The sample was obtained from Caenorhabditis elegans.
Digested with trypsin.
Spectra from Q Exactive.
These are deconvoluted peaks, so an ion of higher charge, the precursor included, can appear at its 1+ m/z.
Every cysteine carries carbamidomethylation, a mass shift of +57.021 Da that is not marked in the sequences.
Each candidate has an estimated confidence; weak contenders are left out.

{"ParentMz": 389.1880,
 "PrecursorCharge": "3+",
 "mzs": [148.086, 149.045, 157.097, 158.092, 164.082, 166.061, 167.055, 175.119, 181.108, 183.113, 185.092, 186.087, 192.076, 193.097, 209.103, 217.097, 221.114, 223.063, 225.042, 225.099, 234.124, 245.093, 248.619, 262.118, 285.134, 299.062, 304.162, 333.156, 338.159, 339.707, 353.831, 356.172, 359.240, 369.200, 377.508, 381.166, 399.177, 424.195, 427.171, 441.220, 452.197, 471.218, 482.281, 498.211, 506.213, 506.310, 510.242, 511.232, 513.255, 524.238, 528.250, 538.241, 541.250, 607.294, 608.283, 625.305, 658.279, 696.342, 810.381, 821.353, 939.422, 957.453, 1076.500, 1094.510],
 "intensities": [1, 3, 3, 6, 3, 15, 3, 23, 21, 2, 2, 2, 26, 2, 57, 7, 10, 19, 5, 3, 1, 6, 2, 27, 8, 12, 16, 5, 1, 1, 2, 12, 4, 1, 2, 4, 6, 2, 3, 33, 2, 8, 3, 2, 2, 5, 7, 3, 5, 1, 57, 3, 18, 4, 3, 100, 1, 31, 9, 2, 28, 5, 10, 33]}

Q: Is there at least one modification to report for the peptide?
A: No.

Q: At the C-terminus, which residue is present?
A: R (arginine).

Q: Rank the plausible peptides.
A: AHFNAPSHER, very high

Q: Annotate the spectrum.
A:
ion	m/z
y1 +R	175.119
y2 +E	304.162
y3 +H	441.220
y3^2	221.114
y4 +S	528.250
y5 +P	625.305
y6 +A	696.342
y7 +N	810.381
y8 +F	957.453
y9 +H	1094.510
b2 +AH	209.103
b3 +F	356.172
b5 +NA	541.250
y1-NH3	158.092
y3-NH3	424.195
y4-H2O	510.242
y5-H2O	607.294
y5-NH3	608.283
y9-H2O	1076.500
b3-H2O	338.159
a2	181.108
a5	513.255
int(PS-CO)	157.097
int(PS)	185.092
int(NA)	186.087
int(SH)	225.099
int(FN-CO)	234.124
int(FN)	262.118
int(HF)	285.134
int(FNA)	333.156
int(HFN)	399.177

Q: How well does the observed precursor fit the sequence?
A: Theoretical m/z 389.1881; mass error -0.2 ppm.

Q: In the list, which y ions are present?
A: y1, y2, y3, y4, y5, y6, y7, y8 and y9.

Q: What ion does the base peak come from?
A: m/z 625.305 represents y5, namely the last 5 residues (PSHER), charge 1+.

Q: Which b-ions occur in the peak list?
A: b2, b3 and b5.